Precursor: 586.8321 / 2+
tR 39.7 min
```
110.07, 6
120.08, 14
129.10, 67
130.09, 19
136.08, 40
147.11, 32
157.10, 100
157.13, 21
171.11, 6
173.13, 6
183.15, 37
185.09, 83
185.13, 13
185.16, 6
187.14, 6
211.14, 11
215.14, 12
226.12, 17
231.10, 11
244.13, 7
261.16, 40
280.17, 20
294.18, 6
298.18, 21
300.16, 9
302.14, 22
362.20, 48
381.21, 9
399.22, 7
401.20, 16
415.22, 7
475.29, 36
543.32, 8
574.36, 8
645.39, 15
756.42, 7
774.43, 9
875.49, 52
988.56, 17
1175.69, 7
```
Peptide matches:
  SPLTEAVLTNK | 0.99
PTMs: none
Calculated monoisotopic mass: 1171.6449 Da
Mass error: +4.1 ppm
Share of listed intensity explained: 85%
Bonds covered: 10 of 10
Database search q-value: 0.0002
Precursor neutral mass: 1171.650 Da
Residues the ladder does not order: none
Explained peaks: 147.11 (y1), 261.16 (y2), 362.20 (y3), 475.29 (y4), 574.36 (y5), 645.39 (y6), 774.43 (y7), 875.49 (y8), 988.56 (y9), 543.32 (y10 2+), 185.09 (b2), 298.18 (b3), 399.22 (b4), 129.10 (y1-H2O), 130.09 (y1-NH3), 244.13 (y2-NH3), 756.42 (y7-H2O), 280.17 (b3-H2O), 381.21 (b4-H2O), 157.10 (a2), 171.11 (int AV), 183.15 (int PL-CO), 187.14 (int LT-CO), 211.14 (int PL), 215.14 (int LT), 231.10 (int TE), 300.16 (int EAV), 302.14 (int TEA), 401.20 (int TEAV), 415.22 (int LTEA)

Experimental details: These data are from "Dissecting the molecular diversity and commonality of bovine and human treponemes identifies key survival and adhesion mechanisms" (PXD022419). Sample details: organism: Treponema pedis; material: cell pellet. Proteolytic enzyme: trypsin. Instrument of acquisition: Q Exactive.